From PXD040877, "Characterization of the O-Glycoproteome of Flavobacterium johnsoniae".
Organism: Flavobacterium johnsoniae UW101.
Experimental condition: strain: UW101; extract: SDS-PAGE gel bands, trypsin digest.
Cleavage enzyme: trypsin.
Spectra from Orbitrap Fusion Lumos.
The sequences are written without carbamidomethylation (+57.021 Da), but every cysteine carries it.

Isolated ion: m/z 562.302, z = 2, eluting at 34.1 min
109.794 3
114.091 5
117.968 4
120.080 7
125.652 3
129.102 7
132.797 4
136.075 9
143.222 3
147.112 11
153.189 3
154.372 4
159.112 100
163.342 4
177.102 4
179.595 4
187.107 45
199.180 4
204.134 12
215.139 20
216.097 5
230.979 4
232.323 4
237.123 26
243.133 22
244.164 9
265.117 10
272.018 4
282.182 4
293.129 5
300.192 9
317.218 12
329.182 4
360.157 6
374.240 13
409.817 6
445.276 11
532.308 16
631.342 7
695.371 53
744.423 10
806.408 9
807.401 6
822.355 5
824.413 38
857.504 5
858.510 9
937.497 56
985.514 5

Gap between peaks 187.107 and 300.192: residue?
The residue mass of leucine or isoleucine (L/I) is 113.084, which matches the gap of 113.085.

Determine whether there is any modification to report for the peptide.
No.

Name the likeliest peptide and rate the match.
* SVLEYSAGLGK	confident, 99%

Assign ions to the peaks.
159.112 -> a2 | 937.497 -> y9 | 695.371 -> y7 | 187.107 -> b2 | 824.413 -> y8 | 243.133 -> LE internal | 215.139 -> LE-CO internal | 532.308 -> y6 | 374.240 -> y4 | 204.134 -> y2 | 317.218 -> y3 | 147.112 -> y1 | 445.276 -> y5 | 806.408 -> y8-H2O | 136.075 -> immonium Y | 300.192 -> b3 | 129.102 -> y1-H2O | 216.097 -> SAG internal | 282.182 -> b3-H2O | 329.182 -> SAGL internal

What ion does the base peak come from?
Assignment for m/z 159.112: a2, i.e. the first 2 residues (SV), charge 1+, minus CO.